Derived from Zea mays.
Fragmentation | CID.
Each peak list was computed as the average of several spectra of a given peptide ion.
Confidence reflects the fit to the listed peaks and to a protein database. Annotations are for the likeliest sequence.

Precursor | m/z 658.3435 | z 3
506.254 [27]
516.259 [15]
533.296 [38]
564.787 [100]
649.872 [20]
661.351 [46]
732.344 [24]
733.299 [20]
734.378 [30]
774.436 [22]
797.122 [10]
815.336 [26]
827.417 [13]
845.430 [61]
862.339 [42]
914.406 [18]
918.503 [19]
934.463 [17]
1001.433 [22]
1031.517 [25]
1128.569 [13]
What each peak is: 533.296 y5 | 661.351 y6 | 774.436 y7 | 934.463 y8 | 1031.517 y9 | 516.259 y9++ | 1128.569 y10 | 564.787 y10++ | 734.378 y13++ | 506.254 b4 | 732.344 b6 | 845.430 b7 | 827.417 b7-H2O
Shortlist:
1. TLYQPELPPC[Carbamidomethyl]LQGTTVR - 99%
PTMs: carbamidomethylation on C10
Formula: C87H141N23O27S
Theoretical neutral mass: 1972.0088 Da
Matched intensity: 71%
Order taken from the database: T1-Q4, P5-E6, G13-R17